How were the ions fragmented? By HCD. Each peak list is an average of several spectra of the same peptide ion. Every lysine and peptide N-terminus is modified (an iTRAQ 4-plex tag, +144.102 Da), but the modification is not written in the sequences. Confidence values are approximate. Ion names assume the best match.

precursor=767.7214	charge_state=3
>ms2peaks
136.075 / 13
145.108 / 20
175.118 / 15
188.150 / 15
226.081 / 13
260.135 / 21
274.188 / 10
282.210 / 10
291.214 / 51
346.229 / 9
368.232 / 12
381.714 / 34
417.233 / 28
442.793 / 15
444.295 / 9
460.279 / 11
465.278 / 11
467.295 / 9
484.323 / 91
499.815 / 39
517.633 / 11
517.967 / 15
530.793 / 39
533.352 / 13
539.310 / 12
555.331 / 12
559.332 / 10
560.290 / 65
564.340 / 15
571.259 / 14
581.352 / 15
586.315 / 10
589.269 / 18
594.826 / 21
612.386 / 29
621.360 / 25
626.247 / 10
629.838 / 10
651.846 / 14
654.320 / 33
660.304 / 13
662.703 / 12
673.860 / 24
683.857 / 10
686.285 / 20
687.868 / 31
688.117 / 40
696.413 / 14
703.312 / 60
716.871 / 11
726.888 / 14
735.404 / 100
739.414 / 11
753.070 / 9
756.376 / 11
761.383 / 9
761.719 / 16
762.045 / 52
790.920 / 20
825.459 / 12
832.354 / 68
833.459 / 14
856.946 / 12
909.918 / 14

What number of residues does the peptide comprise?
Peptide length = 17 residues.

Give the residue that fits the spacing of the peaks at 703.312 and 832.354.
gap=129.042; residue=glutamate (E); residue mass=129.043

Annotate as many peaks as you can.
175.12 = y_1, 274.19 = y_2, 484.32 = y_4, 612.39 = y_5, 442.79 = y_6(2+), 499.82 = y_7(2+), 564.34 = y_8(2+), 621.36 = y_9(2+), 735.40 = y_11(2+), 856.95 = y_13(2+), 260.14 = b_1, 589.27 = b_4, 703.31 = b_5, 832.35 = b_6, 467.30 = y_4-17, 555.33 = y_8-18(2+), 726.89 = y_11-17(2+), 790.92 = y_12-18(2+), 571.26 = b_4-18, 686.29 = b_5-17, 761.72 = parent-18(3+), 762.05 = parent-17(3+), 145.11 = cleaved tag

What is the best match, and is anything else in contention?
DQNSNEPMNENKQPIVR (near certain)